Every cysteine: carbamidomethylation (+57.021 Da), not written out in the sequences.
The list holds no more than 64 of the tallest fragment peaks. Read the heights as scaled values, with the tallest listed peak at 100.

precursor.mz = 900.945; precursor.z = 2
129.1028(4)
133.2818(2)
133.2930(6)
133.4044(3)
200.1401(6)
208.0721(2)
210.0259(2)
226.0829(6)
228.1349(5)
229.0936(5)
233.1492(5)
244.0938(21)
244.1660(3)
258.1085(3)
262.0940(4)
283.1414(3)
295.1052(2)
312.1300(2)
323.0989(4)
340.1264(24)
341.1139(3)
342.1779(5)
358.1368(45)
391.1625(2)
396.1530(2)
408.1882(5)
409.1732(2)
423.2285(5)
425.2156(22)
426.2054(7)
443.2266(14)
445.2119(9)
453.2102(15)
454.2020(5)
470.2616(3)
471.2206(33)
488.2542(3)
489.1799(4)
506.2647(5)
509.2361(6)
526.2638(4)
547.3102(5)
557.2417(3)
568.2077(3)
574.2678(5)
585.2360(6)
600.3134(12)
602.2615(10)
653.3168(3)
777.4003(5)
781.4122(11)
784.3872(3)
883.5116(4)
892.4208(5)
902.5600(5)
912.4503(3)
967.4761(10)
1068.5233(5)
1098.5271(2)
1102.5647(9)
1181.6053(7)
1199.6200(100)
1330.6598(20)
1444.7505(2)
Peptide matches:
1. ENNIMPPLDTEKGETL (firm, 99%)
Mods: none
Calculated monoisotopic mass: 1799.8611 Da
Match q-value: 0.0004
Peak assignments: int(NI-CO) 200.1401; b2-H2O 226.0829; int(NI) 228.1349; int(NN) 229.0936; y2 233.1492; b2 244.0938; b3-H2O 340.1264; b3-NH3 341.1139; int(NNI) 342.1779; b3 358.1368; a4 443.2266; b4-H2O 453.2102; b4 471.2206; y5 547.3102; a5 574.2678; b5-NH3 585.2360; y11 2+ 600.3134; b5 602.2615; int(PPLDTE) 653.3168; y7 777.4003; y8 892.4208; y10 1102.5647; y11-H2O 1181.6053; y11 1199.6200; y12 1330.6598

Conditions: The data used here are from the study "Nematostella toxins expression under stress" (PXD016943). The sample derives from Nematostella vectensis. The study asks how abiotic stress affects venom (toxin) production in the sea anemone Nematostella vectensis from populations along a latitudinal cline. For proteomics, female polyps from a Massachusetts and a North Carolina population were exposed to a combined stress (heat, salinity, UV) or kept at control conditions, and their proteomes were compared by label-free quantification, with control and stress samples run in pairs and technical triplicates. Sample conditions: material: whole polyps (3 females pooled); strain: North Carolina population; treatment: control (20 °C, normal conditions). The digest was prepared with trypsin. Spectra from Q Exactive, fragmentation method HCD.